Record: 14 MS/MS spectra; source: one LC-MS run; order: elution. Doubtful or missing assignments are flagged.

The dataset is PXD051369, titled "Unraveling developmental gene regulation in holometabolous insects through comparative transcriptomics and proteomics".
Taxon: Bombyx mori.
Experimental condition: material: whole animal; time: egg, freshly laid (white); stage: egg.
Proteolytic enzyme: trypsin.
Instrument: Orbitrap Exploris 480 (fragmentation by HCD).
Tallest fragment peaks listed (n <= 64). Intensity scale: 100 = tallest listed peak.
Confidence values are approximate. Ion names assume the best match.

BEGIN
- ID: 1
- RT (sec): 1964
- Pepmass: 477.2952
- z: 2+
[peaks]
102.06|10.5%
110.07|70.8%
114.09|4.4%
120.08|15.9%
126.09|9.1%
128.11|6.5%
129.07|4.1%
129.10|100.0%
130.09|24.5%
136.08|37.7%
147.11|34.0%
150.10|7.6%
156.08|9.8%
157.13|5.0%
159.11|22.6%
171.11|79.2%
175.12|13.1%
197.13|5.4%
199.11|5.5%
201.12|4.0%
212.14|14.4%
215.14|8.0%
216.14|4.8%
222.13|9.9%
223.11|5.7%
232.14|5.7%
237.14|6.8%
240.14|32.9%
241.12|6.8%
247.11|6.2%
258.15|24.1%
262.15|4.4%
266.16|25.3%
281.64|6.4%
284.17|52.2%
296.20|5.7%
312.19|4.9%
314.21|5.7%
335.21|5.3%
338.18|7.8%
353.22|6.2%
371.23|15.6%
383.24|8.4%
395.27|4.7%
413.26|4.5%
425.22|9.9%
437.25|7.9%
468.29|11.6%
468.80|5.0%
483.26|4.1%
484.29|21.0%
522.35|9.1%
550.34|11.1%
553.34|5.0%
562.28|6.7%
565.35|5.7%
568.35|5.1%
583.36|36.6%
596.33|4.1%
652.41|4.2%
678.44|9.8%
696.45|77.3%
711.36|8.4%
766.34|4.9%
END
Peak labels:
y1: 147.11
y2: 284.17
y3: 383.24
y4: 484.29
y5: 583.36
y6: 696.45
b2: 258.15
b3: 371.23
y1-H2O: 129.10
y1-NH3: 130.09
y2-H2O: 266.16
y5-H2O: 565.35
y6-H2O: 678.44
b2-H2O: 240.14
b3-H2O: 353.22
b5-H2O: 553.34
b6-H2O: 652.41
a1: 102.06
parent-H2O++: 468.29
VT internal: 201.12
VH internal: 237.14
LVT-H2O internal: 296.20
LVT internal: 314.21
TVH internal: 338.18
VTVH internal: 437.25
imm. H: 110.07
Proposed sequence: (ac)-SKLVTVHK
How sure: 85%
Modified residues: acetylation on the N-terminus

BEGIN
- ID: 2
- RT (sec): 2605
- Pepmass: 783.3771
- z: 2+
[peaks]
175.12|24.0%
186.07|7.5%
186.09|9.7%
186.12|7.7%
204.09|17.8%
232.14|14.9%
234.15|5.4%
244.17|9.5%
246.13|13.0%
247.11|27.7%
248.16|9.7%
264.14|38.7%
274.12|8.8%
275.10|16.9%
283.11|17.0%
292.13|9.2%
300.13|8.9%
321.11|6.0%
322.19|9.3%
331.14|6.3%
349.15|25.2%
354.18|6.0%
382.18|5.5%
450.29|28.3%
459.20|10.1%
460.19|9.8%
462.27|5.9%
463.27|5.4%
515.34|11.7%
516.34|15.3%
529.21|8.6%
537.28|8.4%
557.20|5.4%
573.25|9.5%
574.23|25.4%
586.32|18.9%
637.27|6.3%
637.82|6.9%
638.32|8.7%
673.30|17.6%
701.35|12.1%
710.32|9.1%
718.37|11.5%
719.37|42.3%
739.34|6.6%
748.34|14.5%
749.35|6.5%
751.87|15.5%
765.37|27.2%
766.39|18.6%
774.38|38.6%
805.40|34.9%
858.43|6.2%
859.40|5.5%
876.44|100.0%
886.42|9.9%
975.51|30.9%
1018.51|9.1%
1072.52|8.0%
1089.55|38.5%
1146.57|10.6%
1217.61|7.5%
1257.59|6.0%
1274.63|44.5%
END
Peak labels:
y3: 450.29
y5: 718.37
y6: 805.40
y7: 876.44
y8: 975.51
y9: 1089.55
y10: 1217.61
y11: 1274.63
y11++: 637.82
b2: 292.13
b3: 349.15
b12++: 710.32
y5-NH3: 701.35
y7-H2O: 858.43
y7-NH3: 859.40
y9-NH3: 1072.52
b2-H2O: 274.12
b2-NH3: 275.10
b3-H2O: 331.14
b4-H2O: 459.20
b4-NH3: 460.19
b5-NH3: 574.23
b6-NH3: 673.30
a2: 264.14
parent-H2O++: 774.38
GQ internal: 186.09
GQN internal: 300.13
y11++ 13C: 638.32
Proposed sequence: QYGQNVASH(ox)DFRK
How sure: 75%

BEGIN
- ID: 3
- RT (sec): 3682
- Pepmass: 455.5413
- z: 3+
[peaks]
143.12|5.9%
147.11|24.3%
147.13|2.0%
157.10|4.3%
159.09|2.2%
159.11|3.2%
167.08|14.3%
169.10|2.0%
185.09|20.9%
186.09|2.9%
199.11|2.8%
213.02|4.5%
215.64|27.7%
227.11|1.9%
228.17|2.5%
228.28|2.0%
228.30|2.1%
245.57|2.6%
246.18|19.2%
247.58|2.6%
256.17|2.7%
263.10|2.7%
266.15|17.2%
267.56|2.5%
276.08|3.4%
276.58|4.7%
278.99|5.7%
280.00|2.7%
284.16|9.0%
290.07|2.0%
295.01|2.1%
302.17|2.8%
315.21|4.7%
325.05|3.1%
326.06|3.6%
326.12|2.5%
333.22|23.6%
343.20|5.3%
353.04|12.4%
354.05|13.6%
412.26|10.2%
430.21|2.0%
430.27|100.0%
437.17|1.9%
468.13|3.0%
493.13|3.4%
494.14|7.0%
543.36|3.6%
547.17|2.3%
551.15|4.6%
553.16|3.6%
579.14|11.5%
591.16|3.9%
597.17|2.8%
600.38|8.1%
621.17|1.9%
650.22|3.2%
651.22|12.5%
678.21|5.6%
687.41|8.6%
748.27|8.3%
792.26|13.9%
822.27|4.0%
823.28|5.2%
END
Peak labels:
y1: 147.11
y2: 246.18
y3: 333.22
y4: 430.27
y4++: 215.64
y5: 543.36
y6: 600.38
y7: 687.41
b2: 186.09
b5: 579.14
b6: 678.21
b8: 822.27
y2-H2O: 228.17
y3-H2O: 315.21
y4-H2O: 412.26
a5: 551.15
PS-CO internal: 157.10
PS-H2O internal: 167.08
PS internal: 185.09
PSV-H2O internal: 266.15
PSV internal: 284.16
NPE(fe)V internal: 493.13
Proposed sequence: GQNPEVSGIPSVK, carrying an iron(III) ion in place of three protons (+52.911 Da) at an undetermined site
How sure: 90%

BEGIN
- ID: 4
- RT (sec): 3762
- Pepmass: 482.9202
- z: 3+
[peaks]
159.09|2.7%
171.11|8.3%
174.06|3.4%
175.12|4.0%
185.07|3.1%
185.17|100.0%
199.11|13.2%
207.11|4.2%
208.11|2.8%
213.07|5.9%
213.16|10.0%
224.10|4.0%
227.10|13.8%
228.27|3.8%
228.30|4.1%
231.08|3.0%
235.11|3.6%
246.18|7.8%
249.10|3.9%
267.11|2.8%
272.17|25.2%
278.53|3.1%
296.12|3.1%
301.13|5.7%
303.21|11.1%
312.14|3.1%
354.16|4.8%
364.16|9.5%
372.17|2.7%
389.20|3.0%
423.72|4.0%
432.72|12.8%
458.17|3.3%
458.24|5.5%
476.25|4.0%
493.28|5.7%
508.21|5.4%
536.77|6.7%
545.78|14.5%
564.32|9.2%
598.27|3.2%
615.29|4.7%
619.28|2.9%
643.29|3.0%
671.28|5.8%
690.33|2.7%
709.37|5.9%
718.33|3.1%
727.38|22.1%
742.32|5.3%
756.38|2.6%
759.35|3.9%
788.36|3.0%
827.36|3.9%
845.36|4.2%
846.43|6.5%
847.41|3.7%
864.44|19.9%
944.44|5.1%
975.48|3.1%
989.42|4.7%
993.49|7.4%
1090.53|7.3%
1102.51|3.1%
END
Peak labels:
y2: 246.18
y3: 303.21
y4: 493.28
y5: 564.32
y6: 727.38
y7: 864.44
y7++: 432.72
y8: 993.49
y9: 1090.53
y9++: 545.78
b2: 213.16
y4-NH3: 476.25
y7-NH3: 847.41
y8-H2O: 975.48
y9-H2O++: 536.77
a2: 185.17
IG internal: 171.11
PE-CO internal: 199.11
YA-CO internal: 207.11
PE internal: 227.10
YA internal: 235.11
EH-H2O internal: 249.10
EH internal: 267.11
HY internal: 301.13
PEH internal: 364.16
PEHYA internal: 598.27
imm. W: 159.09
Proposed sequence: VIGSPEHYAW(kyn)GVK
How sure: 90%
Modified residues: oxidation to kynurenine on W10

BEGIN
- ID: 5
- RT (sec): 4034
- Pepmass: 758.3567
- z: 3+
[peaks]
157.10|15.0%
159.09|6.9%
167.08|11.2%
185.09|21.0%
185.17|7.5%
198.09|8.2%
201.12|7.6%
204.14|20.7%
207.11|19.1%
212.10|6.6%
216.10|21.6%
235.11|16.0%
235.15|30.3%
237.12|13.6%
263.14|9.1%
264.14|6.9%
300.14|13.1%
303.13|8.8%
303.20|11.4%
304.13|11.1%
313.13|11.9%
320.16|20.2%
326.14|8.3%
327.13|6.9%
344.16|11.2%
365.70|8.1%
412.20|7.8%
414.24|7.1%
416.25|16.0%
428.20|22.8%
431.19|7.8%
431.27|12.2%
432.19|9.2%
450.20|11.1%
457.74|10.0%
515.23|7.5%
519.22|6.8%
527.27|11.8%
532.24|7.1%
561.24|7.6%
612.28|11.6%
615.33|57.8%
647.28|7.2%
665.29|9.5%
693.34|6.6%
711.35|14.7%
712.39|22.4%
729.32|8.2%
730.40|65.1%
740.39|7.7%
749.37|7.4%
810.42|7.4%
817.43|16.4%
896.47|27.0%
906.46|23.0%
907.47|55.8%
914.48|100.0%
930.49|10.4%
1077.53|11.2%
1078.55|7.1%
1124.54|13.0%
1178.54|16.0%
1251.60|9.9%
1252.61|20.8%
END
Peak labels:
y2: 204.14
y3: 303.20
y4: 431.27
y6: 730.40
y6++: 365.70
y7: 817.43
y8: 914.48
y8++: 457.74
y9: 1077.53
b2: 235.11
b4: 450.20
b6: 665.29
y4-NH3: 414.24
y8-H2O: 896.47
b3-H2O: 304.13
b4-H2O: 432.19
b5-H2O: 519.22
b6-H2O: 647.28
a2: 207.11
TGG-H2O internal: 198.09
TGG internal: 216.10
SSQ internal: 303.13
QSQ internal: 344.16
PW(ox)Q internal: 428.20
SQSQ internal: 431.19
SPW(ox)Q internal: 515.23
PW(ox)QV internal: 527.27
PSPW(ox)QV internal: 711.35
imm. W: 159.09
Proposed sequence: FSSQSQSTGGQTYPSPW(ox)QVGK
How sure: 55%
Other possibilities: FSSQSQSTGGQTYPSP(ox)WQVGK, 20%
The doubt is over which residue is modified.

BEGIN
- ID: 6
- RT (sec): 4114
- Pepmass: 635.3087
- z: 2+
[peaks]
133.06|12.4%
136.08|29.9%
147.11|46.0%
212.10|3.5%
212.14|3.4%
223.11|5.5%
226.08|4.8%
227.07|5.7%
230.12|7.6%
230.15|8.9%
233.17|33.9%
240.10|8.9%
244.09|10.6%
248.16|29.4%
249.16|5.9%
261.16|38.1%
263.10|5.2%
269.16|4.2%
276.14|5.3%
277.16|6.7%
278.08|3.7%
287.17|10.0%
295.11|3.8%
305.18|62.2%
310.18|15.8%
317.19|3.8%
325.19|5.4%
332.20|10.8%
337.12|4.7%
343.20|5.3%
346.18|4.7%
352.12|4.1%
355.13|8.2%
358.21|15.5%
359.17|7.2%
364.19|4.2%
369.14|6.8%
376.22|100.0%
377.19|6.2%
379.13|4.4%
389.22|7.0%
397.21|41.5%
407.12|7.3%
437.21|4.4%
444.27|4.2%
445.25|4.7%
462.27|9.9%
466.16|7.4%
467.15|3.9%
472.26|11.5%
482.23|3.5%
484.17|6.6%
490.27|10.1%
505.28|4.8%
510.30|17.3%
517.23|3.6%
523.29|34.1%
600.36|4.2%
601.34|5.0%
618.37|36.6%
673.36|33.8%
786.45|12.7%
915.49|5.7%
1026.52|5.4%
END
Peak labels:
y1: 147.11
y2: 310.18
y3: 397.21
y4: 510.30
y5: 673.36
y6: 786.45
y7: 915.49
y8: 1026.52
b2: 244.09
b3: 355.13
b4: 484.17
b2-H2O: 226.08
b2-NH3: 227.07
b3-H2O: 337.12
b4-H2O: 466.16
b4-NH3: 467.15
YIS-H2O internal: 346.18
YIS internal: 364.19
QQ(-nh3)E internal: 369.14
QQ(-nh3)EI internal: 482.23
Q(-nh3)EIY internal: 517.23
imm. Y: 136.08
Proposed sequence: DQQ(-nh3)EIYISYK
How sure: 75%

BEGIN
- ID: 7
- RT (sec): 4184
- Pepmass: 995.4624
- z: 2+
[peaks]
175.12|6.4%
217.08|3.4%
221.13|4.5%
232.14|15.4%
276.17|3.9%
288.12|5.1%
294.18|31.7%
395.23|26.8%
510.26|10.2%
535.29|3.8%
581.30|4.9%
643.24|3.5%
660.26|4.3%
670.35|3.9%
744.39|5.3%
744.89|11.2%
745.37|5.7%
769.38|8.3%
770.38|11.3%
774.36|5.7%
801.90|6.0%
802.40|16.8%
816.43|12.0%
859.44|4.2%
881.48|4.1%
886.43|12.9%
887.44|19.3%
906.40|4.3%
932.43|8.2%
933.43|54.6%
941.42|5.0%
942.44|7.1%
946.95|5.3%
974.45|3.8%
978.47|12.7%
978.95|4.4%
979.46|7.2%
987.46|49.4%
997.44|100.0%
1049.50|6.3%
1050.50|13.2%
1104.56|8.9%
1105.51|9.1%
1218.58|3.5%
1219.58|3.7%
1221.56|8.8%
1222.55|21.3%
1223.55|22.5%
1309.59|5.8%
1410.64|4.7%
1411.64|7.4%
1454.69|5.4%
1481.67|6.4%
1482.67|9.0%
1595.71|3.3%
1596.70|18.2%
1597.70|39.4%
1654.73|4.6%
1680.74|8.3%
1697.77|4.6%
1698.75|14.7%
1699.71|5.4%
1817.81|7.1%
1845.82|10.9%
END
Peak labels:
y2: 294.18
y3: 395.23
y4: 510.26
y5: 581.30
y7: 769.38
y9: 941.42
b6: 660.26
b8: 886.43
b9: 1049.50
b11: 1221.56
b15: 1595.71
y2-H2O: 276.17
b6-NH3: 643.24
Proposed sequence: (ac)-GSSDDRIIYGDSTADTFK
How sure: 35%

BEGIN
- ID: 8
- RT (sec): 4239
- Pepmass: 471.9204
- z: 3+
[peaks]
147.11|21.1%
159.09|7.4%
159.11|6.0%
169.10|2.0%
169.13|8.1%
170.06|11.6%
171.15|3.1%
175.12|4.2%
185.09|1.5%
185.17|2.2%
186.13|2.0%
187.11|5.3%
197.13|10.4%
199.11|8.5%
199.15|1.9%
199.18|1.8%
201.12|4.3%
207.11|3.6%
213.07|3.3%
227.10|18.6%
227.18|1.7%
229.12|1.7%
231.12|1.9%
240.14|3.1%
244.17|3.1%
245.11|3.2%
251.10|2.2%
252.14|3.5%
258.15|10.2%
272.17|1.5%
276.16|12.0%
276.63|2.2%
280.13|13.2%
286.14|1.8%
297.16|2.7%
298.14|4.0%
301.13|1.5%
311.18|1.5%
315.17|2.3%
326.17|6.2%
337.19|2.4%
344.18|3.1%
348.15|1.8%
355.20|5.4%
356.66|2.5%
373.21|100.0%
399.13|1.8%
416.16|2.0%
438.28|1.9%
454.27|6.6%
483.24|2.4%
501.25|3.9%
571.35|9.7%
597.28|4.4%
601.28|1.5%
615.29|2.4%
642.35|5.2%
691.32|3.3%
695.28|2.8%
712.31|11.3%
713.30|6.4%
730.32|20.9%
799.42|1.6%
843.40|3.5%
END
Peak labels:
y1: 147.11
y2: 276.16
y3: 373.21
y3++: 187.11
y5: 571.35
b2: 315.17
b3: 501.25
b4: 615.29
b5: 730.32
b6: 843.40
y2-H2O: 258.15
y3-H2O: 355.20
y4-H2O: 454.27
b2-H2O: 297.16
b2-NH3: 298.14
b3-H2O: 483.24
b4-H2O: 597.28
b5-H2O: 712.31
b5-H2O++: 356.66
VP-CO internal: 169.13
VV-CO internal: 171.15
VP internal: 197.13
PE-CO internal: 199.11
VV internal: 199.15
DL-CO internal: 201.12
PE internal: 227.10
DL internal: 229.12
WN internal: 301.13
VPE internal: 326.17
WND internal: 416.16
imm. W: 159.09
Proposed sequence: (cam)-EKWNDLVVPEK
How sure: 45%
Other possibilities: EK(cam)WNDLVVPEK, 25%
The doubt is over which residue is modified.

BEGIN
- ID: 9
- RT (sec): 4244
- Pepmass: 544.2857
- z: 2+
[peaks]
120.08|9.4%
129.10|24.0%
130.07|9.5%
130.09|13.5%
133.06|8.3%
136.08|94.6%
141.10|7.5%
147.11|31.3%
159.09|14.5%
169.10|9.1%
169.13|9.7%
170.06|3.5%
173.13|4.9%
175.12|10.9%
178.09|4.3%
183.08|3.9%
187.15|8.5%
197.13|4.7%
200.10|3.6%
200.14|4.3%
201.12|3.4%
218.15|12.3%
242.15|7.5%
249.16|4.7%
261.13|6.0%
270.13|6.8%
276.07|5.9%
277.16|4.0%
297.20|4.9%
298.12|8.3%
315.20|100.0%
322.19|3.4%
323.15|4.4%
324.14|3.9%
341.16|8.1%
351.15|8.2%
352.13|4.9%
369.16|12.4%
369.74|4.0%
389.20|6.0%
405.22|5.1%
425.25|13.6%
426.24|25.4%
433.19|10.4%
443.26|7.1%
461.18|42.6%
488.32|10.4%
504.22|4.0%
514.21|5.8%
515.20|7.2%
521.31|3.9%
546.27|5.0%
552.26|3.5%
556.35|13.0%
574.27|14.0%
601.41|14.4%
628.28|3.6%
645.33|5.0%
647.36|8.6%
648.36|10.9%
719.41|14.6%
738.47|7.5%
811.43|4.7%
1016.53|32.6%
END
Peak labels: -
Proposed sequence: no confident match

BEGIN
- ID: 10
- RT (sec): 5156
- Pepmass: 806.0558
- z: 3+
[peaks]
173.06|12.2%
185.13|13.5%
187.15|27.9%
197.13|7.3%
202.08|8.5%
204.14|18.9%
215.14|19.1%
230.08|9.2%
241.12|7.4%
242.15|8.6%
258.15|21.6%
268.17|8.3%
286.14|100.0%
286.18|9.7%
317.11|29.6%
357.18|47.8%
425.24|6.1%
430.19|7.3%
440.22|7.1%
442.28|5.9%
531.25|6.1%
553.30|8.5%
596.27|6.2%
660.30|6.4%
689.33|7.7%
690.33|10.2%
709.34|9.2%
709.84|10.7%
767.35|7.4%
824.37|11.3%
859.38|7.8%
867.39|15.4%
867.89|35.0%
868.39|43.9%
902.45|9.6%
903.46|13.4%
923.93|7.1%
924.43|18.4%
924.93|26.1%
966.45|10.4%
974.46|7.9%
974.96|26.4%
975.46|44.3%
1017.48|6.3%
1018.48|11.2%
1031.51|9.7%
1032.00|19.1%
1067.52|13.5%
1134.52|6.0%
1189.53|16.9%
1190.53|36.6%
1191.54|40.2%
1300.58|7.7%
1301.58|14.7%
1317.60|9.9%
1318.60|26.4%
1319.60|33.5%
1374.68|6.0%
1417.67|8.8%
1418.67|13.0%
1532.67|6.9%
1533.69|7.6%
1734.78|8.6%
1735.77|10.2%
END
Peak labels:
y2: 204.14
y7: 689.33
y9: 902.45
y10: 1017.48
y12: 1189.53
y13: 1317.60
b2: 173.06
b3: 286.14
b4: 357.18
b6-H2O: 553.30
a3: 258.15
GLA internal: 242.15
ALT-H2O internal: 268.17
ALT internal: 286.18
SND internal: 317.11
LSND internal: 430.19
Proposed sequence: DGLALTLSNDVQGDDGRPAYGD(-h2o)GK
How sure: 35%

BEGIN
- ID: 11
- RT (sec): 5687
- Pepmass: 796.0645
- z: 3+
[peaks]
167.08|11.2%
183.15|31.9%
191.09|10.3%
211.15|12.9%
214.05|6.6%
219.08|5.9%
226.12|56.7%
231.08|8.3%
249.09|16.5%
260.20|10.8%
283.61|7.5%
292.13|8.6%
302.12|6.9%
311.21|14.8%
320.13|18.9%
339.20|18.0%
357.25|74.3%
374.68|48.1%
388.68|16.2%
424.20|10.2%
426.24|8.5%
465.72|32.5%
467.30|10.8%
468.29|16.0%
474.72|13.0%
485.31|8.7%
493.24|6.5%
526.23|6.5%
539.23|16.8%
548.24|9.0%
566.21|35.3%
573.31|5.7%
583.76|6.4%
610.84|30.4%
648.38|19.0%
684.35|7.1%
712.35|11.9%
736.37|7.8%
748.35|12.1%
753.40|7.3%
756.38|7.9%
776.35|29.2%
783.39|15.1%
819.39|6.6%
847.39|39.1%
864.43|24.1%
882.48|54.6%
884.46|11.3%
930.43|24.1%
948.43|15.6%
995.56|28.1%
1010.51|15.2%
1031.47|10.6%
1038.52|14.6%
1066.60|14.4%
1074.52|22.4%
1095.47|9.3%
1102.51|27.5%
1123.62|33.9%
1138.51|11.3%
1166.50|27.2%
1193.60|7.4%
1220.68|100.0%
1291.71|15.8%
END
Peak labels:
y2: 260.20
y3: 357.25
y4: 485.31
y5: 648.38
y7: 882.48
y8: 995.56
y9: 1066.60
y10: 1123.62
y11: 1220.68
y11++: 610.84
y12: 1291.71
b4: 566.21
b4++: 283.61
b6: 776.35
b6++: 388.68
b7: 847.39
b7++: 424.20
b8: 948.43
b8++: 474.72
b9: 1095.47
b9++: 548.24
b10: 1166.50
b10++: 583.76
y4-H2O: 467.30
y4-NH3: 468.29
b8-H2O: 930.43
b8-H2O++: 465.72
b9-CH4SO: 1031.47
b9-H2O++: 539.23
b10-CH4SO: 1102.51
a6: 748.35
a7: 819.39
a10: 1138.51
parent++: 1193.60
PI-CO internal: 183.15
M(ox)A-CO internal: 191.09
PI internal: 211.15
M(ox)A internal: 219.08
QP internal: 226.12
TM(ox)-H2O internal: 231.08
TM(ox) internal: 249.09
YQ internal: 292.13
ATM(ox)-H2O internal: 302.12
ATM(ox) internal: 320.13
QPL internal: 339.20
PGALS internal: 426.24
Proposed sequence: M(diox)RDMPIATM(ox)APGALSFYQPLK
How sure: 50%
Other possibilities: MRDM(diox)PIATM(ox)APGALSFYQPLK, 40%
The doubt is over which residue is modified.

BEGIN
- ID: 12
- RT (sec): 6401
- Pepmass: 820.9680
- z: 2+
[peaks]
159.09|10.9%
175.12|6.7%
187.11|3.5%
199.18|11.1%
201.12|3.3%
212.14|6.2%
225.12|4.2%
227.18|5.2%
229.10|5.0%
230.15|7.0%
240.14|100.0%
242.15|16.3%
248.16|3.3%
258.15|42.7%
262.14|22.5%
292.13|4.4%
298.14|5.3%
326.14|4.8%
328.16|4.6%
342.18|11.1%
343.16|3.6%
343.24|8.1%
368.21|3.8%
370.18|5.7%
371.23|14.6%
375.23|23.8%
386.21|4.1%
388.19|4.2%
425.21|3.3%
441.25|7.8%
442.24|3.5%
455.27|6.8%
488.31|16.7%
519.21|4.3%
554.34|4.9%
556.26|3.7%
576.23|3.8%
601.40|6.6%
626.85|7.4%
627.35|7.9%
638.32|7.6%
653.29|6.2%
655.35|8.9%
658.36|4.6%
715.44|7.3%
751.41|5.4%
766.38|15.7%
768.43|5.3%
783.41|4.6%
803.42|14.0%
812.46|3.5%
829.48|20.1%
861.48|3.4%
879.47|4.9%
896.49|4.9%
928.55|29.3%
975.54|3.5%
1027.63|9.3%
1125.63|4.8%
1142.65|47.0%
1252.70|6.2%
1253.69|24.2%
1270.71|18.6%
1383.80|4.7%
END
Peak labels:
y2: 262.14
y3: 375.23
y4: 488.31
y5: 601.40
y6: 715.44
y7: 829.48
y8: 928.55
y9: 1027.63
y10: 1142.65
y11: 1270.71
y12: 1383.80
b3: 258.15
b4: 371.23
b8: 812.46
y10-NH3: 1125.63
y11-H2O: 1252.70
y11-NH3: 1253.69
y11-H2O++: 626.85
b3-H2O: 240.14
a3: 230.15
a4: 343.24
II-CO internal: 199.18
SI internal: 201.12
II internal: 227.18
NN internal: 229.10
IQ internal: 242.15
VNN internal: 328.16
NNL internal: 342.18
QN(deam)V internal: 343.16
VNNL internal: 441.25
NNLI internal: 455.27
y11-H2O++ 13C: 627.35
Proposed sequence: GSIIQN(deam)VVNNLIIDK
How sure: 99%
Modified residues: deamidation on N6

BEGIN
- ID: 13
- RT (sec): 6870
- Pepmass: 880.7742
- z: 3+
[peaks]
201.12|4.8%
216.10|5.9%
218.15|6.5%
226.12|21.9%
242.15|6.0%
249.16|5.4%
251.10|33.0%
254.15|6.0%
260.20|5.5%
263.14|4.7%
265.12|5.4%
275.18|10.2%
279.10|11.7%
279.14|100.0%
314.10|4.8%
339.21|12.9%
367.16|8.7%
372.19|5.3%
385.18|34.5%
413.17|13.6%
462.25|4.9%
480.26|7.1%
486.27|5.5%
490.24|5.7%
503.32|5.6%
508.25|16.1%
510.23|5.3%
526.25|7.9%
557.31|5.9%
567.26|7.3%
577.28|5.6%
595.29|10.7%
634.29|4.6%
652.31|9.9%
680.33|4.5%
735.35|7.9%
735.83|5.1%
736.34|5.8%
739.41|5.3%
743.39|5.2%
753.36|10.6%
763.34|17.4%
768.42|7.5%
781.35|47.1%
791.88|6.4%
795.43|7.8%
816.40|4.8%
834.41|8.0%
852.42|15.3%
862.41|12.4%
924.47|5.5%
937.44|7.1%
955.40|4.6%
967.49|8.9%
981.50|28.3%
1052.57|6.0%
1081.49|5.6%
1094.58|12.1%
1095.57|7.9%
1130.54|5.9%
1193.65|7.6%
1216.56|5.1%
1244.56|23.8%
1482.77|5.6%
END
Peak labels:
y2: 218.15
y5: 503.32
y7: 795.43
y8: 924.47
y9: 981.50
y10: 1094.58
y11: 1193.65
b3: 314.10
b4: 413.17
b5: 526.25
b9: 967.49
b10: 1130.54
y2-NH3: 201.12
b11-NH3: 1244.56
a4: 385.18
Proposed sequence: TD(-h2o)DVLAEQLYMSVVIGEYETAIAK
How sure: 35%
Other possibilities: TDD(-h2o)VLAEQLYMSVVIGEYETAIAK, 35%; T(-h2o)DDVLAEQLYMSVVIGEYETAIAK, 25%
The doubt is over which residue is modified.

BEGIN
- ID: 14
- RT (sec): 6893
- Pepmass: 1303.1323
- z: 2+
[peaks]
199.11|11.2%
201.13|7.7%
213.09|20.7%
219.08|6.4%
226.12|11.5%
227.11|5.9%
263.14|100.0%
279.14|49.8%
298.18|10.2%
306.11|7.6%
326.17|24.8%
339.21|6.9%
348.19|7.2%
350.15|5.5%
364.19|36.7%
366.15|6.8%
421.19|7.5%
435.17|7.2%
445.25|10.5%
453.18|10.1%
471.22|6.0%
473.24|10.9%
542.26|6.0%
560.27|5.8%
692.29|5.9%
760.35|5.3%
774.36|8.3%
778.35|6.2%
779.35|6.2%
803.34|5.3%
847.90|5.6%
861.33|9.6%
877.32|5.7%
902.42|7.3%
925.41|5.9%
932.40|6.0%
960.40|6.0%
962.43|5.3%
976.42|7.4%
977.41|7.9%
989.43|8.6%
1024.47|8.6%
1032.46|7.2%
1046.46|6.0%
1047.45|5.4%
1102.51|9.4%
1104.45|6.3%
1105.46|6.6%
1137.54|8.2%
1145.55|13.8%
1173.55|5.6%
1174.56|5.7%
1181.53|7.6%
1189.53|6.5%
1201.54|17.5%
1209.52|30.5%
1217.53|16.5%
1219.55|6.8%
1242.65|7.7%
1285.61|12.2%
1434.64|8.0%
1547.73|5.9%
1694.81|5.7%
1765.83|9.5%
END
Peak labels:
y2: 279.14
b8: 803.34
b9: 902.42
b10: 989.43
b11: 1046.46
b12: 1209.52
b14: 1434.64
b15: 1547.73
b15++: 774.36
b16: 1694.81
b16++: 847.90
b17: 1765.83
a12: 1181.53
PQL internal: 339.21
AWY internal: 421.19
Proposed sequence: EALGHSGEVSGYPQLFAWYIVPY and a sodium ion in place of a proton (+21.982 Da), position not fixed by the fragments
How sure: 40%